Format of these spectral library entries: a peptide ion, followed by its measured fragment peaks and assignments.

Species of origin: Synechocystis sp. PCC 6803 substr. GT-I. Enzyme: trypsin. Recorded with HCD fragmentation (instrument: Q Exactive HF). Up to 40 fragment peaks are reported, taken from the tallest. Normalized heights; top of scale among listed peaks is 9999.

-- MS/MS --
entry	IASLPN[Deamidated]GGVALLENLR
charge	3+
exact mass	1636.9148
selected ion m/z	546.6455
mass	Abundance	Ion
157.134	3188	a2
173.129	594
175.119	1219	y1
185.128	2805	b2
199.181	766
213.087	813	int. PN[Deamidated]
254.150	1488	b3-H2O
270.108	477	int. PN[Deamidated]G
272.161	1198	b3
288.203	428	y2
322.690	606	y5++
327.130	1041	int. PN[Deamidated]GG
344.157	458
367.233	588	b4-H2O
398.203	1114
402.246	2171	y3
426.198	1324	int. PN[Deamidated]GGV
469.241	410
479.224	419
497.235	1077	int. PN[Deamidated]GGVA
509.235	807
513.277	393	y4-H2O
531.289	7514	y4
608.303	608
610.319	862
627.347	1363	y12++
644.372	9999	y5
679.341	793
693.356	1515	b8-H2O
697.350	387
711.367	1496	b8
757.457	5190	y6
792.426	868	b9-H2O
810.432	839	b9
828.494	6523	y7
863.463	839	b10-H2O
881.473	907	b10
927.561	409	y8
1041.606	862	y10
1156.634	698	y11
Certainty: 98%

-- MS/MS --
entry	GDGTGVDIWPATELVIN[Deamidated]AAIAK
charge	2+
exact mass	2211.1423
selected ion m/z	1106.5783
mass	Abundance	Ion
218.150	611	y2
370.136	591	b5-H2O
402.271	504	y4
459.219	523	a6
469.204	1193	b6-H2O
473.308	2302	y5
487.216	482	b6
512.272	655	int. PATEL
528.192	536
566.219	625
584.231	1056	b7-H2O
588.335	3242	y6
602.242	978	b7
611.340	1451	int. PATELV
641.276	515
687.332	660	a8
697.315	1615	b8-H2O
701.419	1675	y7
715.327	1134	b8
724.424	807
788.323	485
800.488	821	y8
839.451	601
873.411	479	a9
883.394	1268	b9-H2O
901.403	1333	b9
910.497	629
913.574	622	y9
981.530	495
1025.532	609
1143.663	829	y11
1173.637	845
1214.698	525	y12
1311.752	9999	y13
1489.756	799
1497.833	3645	y14
1513.771	622
1514.776	669
1610.918	570	y15
1725.947	1053	y16
Certainty: 99%